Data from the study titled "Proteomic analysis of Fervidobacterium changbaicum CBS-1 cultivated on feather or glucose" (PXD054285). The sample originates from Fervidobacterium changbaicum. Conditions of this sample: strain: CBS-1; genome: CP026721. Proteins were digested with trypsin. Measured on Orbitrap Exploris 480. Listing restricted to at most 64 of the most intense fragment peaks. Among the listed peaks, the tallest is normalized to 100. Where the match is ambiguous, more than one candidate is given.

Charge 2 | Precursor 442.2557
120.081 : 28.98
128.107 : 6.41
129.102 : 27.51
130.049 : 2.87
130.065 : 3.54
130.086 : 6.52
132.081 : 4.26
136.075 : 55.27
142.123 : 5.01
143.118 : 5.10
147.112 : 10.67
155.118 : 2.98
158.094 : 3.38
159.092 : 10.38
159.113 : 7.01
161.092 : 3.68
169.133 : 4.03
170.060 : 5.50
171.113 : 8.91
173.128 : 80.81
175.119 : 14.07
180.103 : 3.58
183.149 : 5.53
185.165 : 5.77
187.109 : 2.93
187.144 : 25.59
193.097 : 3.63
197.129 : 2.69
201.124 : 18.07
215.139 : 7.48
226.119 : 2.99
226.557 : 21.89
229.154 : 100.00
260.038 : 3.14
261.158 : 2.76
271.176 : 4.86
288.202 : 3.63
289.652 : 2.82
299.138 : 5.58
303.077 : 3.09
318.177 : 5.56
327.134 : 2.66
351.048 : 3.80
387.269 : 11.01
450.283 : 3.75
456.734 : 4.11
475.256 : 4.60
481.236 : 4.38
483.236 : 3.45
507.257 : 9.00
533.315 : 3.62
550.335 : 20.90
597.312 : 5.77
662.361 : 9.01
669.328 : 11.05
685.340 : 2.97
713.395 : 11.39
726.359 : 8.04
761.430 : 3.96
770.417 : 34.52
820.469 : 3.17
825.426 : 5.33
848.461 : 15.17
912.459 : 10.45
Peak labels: 136.075 [Imm-Y] | 770.417 [y6] | 550.335 [y4] | 175.119 [y1] | 713.395 [y5] | 387.269 [y3] | 171.113 [b2] | 143.118 [a2] | 271.176 [y2-NH3] | 288.202 [y2] | 158.094 [y1-NH3]
Proposed peptide: LGYYVIR
Reliability: confident, 99%
Mass error: +0.6 ppm
Intensity explained: 24%
Backbone bonds with an ion: 6 of 6
Source protein: CinA-like protein (CBS1_06565, A0ABX5QV36)
Organism: Fervidobacterium changbaicum
Observed mass: 882.497 Da
Order not shown by the fragments: none
Probably mixed in: TVITSVEM[+15.9949]FRK [z=3] - 147.112 [y1] | 201.124 [b2] | 450.283 [y3] | 597.312 [y4] | 726.359 [y5] | 825.426 [y6] | 912.459 [y7]